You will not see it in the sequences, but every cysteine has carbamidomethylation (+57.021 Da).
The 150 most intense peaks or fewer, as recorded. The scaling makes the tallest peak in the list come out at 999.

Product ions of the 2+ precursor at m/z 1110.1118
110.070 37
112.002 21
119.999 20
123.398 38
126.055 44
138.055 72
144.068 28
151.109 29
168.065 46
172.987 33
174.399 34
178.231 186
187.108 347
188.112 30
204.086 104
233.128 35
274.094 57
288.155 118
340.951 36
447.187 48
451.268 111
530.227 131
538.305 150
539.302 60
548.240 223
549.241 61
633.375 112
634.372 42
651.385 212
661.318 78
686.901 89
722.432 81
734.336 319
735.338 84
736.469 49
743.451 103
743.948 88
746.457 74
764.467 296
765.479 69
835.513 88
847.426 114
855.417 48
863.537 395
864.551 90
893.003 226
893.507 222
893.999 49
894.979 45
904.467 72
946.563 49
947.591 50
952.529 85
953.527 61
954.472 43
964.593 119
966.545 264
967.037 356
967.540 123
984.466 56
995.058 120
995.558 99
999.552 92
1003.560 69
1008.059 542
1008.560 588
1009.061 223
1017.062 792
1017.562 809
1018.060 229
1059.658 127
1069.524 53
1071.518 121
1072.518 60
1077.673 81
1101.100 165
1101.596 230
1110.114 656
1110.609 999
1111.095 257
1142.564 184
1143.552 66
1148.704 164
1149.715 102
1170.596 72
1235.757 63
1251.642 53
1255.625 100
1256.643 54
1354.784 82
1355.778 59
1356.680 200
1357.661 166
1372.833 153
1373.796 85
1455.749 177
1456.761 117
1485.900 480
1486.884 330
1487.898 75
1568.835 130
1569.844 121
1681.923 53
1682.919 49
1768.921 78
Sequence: LLSHSLLVTLASHLPSDFTPA
Reliability: confident, 99%
Also possible: -
Mods: none | Precursor mass error: +4.2 ppm | Share of listed intensity explained: 74% | Bonds covered: 14 of 20 | Source protein: Hemoglobin subunit alpha (HBA, P01966)
Fragment matches: 187.108 -> y2+ +PA; 288.155 -> y3+ +T; 734.336 -> y7+; 847.426 -> y8+ +L; 984.466 -> y9+ +H; 1071.518 -> y10+ +S; 1142.564 -> y11+ +A; 1255.625 -> y12+ +L; 1356.680 -> y13+ +T; 1455.749 -> y14+ +V; 1568.835 -> y15+ +L; 1681.923 -> y16+ +L; 1768.921 -> y17+ +S; 451.268 -> b4+; 538.305 -> b5+ +S; 651.385 -> b6+ +L; 764.467 -> b7+ +L; 863.537 -> b8+ +V; 964.593 -> b9+ +T; 1077.673 -> b10+ +L; 1148.704 -> b11+ +A; 1235.757 -> b12+ +S; 686.901 -> b13++ +H; 1485.900 -> b14+ +L; 743.451 -> b14++; 893.003 -> b17++ +PSD; 966.545 -> b18++ +F; 1017.062 -> b19++ +T; 633.375 -> b6-H2O+; 746.457 -> b7-H2O+; 946.563 -> b9-H2O+; 1059.658 -> b10-H2O+; 1354.784 -> b13-H2O+; 1008.059 -> b19-H2O++; 736.469 -> a7+; 1101.100 -> prec-H2O++; 1110.114 -> prec++; 447.187 -> int PSDF; 548.240 -> int PSDFT; 110.070 -> immonium H; 188.112 -> y2+ M+1; 549.241 -> int PSDFT M+1; 735.338 -> y7+ M+1; 743.948 -> b14++ M+1; 893.507 -> b17++ M+1; 1008.560 -> b19-H2O++ M+1; 1009.061 -> b19-H2O++ M+2; 1017.562 -> b19++ M+1; 1018.060 -> b19++ M+2; 1072.518 -> y10+ M+1; 1101.596 -> prec-H2O++ M+1; 1110.609 -> prec++ M+1; 1149.715 -> b11+ M+1; 1355.778 -> b13-H2O+ M+1; 1456.761 -> y14+ M+1; 1569.844 -> y15+ M+1; 1682.919 -> y16+ M+1

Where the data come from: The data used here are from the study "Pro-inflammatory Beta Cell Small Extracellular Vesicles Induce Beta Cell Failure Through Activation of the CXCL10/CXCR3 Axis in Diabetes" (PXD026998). This one is from Mus musculus. The sample: strain: MIN6; material: small extracellular vesicles from beta cells. The protease here was trypsin. MS2 spectra: HCD, acquired on Orbitrap Fusion Lumos.